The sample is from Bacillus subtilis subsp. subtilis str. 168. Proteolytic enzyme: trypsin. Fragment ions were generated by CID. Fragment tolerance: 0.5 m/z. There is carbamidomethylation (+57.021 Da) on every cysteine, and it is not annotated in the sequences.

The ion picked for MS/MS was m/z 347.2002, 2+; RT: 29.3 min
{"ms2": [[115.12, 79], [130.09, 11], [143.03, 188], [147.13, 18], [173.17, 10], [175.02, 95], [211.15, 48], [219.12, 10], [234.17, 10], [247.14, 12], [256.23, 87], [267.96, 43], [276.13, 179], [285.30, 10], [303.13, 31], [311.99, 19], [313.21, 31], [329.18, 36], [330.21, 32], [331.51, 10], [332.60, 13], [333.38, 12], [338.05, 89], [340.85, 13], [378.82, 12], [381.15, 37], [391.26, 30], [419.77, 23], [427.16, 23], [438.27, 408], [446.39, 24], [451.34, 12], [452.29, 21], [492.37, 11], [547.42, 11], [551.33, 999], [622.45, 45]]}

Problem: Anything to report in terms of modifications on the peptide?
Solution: Negative.

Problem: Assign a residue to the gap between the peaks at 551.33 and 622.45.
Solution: Gap: 71.12 | Match: alanine (A) | Residue mass: 71.04

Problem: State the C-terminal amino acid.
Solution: Lysine, symbol K.

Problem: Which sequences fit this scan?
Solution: AAIGFSK 99%

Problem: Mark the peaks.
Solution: 115.12 [a2]; 143.03 [b2]; 234.17 [y2]; 256.23 [b3]; 276.13 [y5++]; 313.21 [b4]; 338.05 [prec-H2O++]; 381.15 [y3]; 438.27 [y4]; 551.33 [y5]; 622.45 [y6]

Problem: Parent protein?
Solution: Glycine--tRNA ligase beta subunit (glyS, P54381), residues 90 to 96.

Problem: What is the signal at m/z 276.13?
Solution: m/z 276.13: y5++, the last 5 residues (IGFSK), charge 2+.

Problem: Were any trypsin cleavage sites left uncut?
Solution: Missed sites: 0.

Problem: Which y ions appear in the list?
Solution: y2, y3, y4, y5 and y6.